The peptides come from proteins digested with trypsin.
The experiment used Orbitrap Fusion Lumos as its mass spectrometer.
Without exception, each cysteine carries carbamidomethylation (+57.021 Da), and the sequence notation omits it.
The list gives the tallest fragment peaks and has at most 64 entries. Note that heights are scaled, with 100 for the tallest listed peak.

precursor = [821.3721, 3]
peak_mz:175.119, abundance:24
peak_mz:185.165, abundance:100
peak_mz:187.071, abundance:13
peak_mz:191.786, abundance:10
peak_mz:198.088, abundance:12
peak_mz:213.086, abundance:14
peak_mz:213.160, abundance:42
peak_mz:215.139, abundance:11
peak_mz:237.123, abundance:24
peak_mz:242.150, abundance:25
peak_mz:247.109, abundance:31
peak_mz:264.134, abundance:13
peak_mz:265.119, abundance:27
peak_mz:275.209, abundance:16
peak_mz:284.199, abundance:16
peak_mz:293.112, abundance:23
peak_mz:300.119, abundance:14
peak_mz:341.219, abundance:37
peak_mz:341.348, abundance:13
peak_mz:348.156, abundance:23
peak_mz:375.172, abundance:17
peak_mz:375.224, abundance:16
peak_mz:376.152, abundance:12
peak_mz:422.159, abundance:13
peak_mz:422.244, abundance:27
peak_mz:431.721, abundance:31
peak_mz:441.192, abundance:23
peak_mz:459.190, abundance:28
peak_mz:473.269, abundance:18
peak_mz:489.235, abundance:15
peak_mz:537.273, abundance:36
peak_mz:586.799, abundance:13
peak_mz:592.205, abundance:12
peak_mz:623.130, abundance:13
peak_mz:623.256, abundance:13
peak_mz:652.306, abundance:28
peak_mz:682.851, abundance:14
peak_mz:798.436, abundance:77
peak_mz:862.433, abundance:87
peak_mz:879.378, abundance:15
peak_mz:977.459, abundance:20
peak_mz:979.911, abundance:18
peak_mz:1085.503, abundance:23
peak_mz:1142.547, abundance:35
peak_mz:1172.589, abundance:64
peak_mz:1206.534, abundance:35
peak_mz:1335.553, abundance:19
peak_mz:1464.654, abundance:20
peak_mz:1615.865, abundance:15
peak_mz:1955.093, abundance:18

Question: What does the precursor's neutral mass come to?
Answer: M = (m/z − 1.00728) × 3 = 2461.094 Da.

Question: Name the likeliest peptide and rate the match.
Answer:
1. VLQYTTYEEEGGDDPLN(deam)DM(ox)KK: 99%

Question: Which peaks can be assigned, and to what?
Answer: 185.165: a2 | 187.071: int EG | 213.086: int DP | 213.160: b2 | 237.123: int YT-CO | 242.150: int LQ | 247.109: int YT-H2O | 265.119: int YT | 275.209: y2 | 293.112: int YE | 341.219: b3 | 422.159: int YEE | 422.244: y3 | 431.721: y7²⁺ | 473.269: y4-CH4SO | 489.235: y8²⁺ | 537.273: y4 | 652.306: y5 | 798.436: y7-CH4SO | 862.433: y7 | 977.459: y8 | 979.911: y17²⁺ | 1206.534: y11

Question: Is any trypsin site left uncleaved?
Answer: Missed cleavage count: 1; located after K20.

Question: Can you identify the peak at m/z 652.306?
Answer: Assignment for m/z 652.306: y5, i.e. the last 5 residues (NDMKK), charge 1+.

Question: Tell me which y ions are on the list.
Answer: y2, y3, y4, y5, y7, y8, y11 and y17.

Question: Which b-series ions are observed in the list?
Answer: b2 and b3.